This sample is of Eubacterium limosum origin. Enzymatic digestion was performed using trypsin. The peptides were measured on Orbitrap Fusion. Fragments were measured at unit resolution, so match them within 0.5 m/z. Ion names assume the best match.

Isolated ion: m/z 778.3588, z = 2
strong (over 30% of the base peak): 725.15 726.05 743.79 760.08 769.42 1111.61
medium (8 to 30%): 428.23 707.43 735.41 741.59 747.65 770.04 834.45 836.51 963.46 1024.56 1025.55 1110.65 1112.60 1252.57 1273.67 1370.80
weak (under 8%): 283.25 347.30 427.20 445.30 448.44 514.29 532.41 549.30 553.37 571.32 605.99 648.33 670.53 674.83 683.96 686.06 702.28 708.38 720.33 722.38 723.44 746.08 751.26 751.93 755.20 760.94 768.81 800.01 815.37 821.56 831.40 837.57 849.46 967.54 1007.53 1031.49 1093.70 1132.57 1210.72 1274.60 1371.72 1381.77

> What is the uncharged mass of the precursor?
The m/z less the proton mass (1.00728), all multiplied by 2, is 1554.703 Da.

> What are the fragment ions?
- y3+, 347.30
- y4+, 448.44
- y5+, 549.30
- y7+, 707.43
- y8+, 836.51
- y9+, 967.54
- y10+, 1024.56
- y11+, 1111.61
- y12+, 1210.72
- y12++, 605.99
- y13++, 670.53
- b4+, 445.30
- b7+, 720.33
- b8+, 849.46
- b4-H2O+, 427.20
- b4-NH3+, 428.23
- b5-H2O+, 514.29
- b6-H2O+, 571.32
- b7-H2O+, 702.28
- b8-H2O+, 831.40
- a14+, 1381.77
- precursor-H2O++, 769.42
- y7+ isotope, 708.38
- y8+ isotope, 837.57
- y10+ isotope, 1025.55
- y11+ isotope, 1112.60

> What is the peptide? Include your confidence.
ESEVSGMEGTTTTVK (confident, 99%)

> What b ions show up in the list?
b4, b7 and b8.